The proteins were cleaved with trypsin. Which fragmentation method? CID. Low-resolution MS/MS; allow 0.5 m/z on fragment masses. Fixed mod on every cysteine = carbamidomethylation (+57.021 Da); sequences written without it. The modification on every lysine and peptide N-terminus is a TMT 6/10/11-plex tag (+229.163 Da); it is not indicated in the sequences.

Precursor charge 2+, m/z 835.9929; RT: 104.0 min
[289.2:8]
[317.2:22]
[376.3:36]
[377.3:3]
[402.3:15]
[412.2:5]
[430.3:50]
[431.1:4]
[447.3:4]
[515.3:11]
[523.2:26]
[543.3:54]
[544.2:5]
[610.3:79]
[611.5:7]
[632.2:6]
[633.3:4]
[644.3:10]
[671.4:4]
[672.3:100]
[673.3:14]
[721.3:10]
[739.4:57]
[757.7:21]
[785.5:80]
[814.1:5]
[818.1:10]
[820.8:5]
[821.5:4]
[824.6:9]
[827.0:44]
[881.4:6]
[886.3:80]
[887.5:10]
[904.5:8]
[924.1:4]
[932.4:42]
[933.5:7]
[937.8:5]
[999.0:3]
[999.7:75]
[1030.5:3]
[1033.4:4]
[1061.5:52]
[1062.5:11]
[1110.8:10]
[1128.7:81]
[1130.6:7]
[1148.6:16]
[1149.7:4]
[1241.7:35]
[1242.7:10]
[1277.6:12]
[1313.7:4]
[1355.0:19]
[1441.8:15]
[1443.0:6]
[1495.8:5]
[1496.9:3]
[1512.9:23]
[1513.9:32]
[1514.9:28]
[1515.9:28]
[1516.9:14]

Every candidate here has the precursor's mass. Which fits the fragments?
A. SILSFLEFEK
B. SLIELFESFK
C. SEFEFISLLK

B fits best.

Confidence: secure
Peak annotations:
672.3: b4
1128.7: y7
886.3: y5
785.5: b5
610.3: y3
999.7: y6
739.4: y4
543.3: b3
1061.5: b7
430.3: b2
827.0: prec-18^2
932.4: b6
376.3: y1
1241.7: y8
523.2: y2
317.2: b1
1355.0: y9
1148.6: b8
402.3: a2
673.3: b4+i
1277.6: b9-18
1062.5: b7+i
515.3: a3
721.3: y4-18
1242.7: y8+i
644.3: a4
887.5: y5+i
289.2: a1
904.5: a6
933.5: b6+i
611.5: y3+i
1130.6: b8-18
412.2: b2-18
544.2: b3+i
1149.7: b8+i
431.1: b2+i
377.3: y1+i